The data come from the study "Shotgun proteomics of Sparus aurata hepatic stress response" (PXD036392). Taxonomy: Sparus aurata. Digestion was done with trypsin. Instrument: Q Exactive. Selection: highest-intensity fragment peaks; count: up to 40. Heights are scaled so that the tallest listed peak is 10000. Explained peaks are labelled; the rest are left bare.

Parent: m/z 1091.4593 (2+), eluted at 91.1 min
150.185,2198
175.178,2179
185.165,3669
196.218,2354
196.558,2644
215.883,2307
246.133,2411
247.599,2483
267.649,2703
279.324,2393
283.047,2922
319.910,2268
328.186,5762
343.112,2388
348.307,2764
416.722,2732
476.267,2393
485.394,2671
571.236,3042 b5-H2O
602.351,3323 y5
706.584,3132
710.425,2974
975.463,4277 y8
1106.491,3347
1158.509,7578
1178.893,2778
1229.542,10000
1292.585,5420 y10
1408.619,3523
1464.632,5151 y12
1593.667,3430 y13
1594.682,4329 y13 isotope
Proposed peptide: TEQTEEGDWMEDEEQVVK - 90%
Mods: none
Elemental formula: C90H136N22O39S
Theoretical neutral mass: 2180.9056 Da
Share of listed intensity explained: 26%
Cleavages seen: 5 of 17
Taxon: Sparus aurata
Precursor neutral mass: 2180.904 Da
Residues the ladder does not order: T1-E5, G7-D8, W9-M10, E11-E13, E14-K18